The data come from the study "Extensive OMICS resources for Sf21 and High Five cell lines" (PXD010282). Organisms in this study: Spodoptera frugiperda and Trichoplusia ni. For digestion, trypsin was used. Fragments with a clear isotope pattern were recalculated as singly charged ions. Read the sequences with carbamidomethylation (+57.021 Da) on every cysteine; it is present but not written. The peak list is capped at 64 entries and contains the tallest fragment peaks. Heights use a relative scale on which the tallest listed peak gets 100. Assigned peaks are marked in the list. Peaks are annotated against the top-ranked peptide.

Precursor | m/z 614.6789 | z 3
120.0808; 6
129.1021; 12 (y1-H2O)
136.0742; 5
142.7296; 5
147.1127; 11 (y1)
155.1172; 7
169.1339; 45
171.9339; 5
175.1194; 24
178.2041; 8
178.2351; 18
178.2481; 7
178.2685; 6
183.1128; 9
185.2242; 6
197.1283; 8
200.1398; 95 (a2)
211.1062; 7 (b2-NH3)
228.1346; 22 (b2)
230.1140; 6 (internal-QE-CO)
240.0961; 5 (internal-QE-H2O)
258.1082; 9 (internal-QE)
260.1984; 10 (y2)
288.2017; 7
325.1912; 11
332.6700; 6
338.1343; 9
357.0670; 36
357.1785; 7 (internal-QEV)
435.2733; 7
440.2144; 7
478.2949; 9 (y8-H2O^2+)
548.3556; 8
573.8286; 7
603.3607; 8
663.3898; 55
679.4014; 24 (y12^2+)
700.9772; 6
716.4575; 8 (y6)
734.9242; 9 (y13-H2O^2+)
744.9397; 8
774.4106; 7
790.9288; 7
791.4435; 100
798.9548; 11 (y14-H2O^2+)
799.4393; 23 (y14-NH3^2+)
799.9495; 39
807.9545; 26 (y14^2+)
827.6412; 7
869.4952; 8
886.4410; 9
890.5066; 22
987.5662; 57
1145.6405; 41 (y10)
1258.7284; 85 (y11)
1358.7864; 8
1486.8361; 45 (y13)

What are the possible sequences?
{"NLQEVLGDEKLTEILK": "99%"}